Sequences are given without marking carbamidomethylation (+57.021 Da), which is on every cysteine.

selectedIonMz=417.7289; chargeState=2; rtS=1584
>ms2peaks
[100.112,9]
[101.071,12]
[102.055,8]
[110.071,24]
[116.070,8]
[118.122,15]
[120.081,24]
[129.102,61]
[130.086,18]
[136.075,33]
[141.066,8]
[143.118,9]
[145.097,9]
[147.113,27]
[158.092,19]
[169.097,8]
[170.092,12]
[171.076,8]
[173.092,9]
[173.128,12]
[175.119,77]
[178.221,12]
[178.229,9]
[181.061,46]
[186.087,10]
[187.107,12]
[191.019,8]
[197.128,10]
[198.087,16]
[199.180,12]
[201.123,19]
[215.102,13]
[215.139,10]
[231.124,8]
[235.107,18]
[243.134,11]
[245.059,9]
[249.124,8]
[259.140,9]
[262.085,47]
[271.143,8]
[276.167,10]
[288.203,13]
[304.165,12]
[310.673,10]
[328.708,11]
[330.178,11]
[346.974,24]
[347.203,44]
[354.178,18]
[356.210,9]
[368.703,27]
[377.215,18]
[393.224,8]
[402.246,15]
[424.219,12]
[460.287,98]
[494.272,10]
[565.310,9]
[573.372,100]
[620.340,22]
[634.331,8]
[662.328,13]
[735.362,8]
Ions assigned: y1 175.119 | y2 276.167 | y3 347.203 | y4 460.287 | y5 573.372 | b2 262.085 | y1-NH3 158.092 | y2-NH3 259.140 | y3-NH3 330.178 | b2-CH4SO 198.087 | b2-NH3 245.059
Peptide candidates:
* NM[Oxidation]ILATR (confidence 0.99)
Elemental formula: C34H63N11O11S
Calculated mass: 833.4429 Da
Error: +0.4 ppm
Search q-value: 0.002
Termini: one end was not made by the enzyme
Stretches of unproven order: N1-M2

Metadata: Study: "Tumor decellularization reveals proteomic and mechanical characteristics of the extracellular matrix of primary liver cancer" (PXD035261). The sample derives from Homo sapiens. Enzyme: trypsin. Setup: Orbitrap Fusion Lumos, HCD.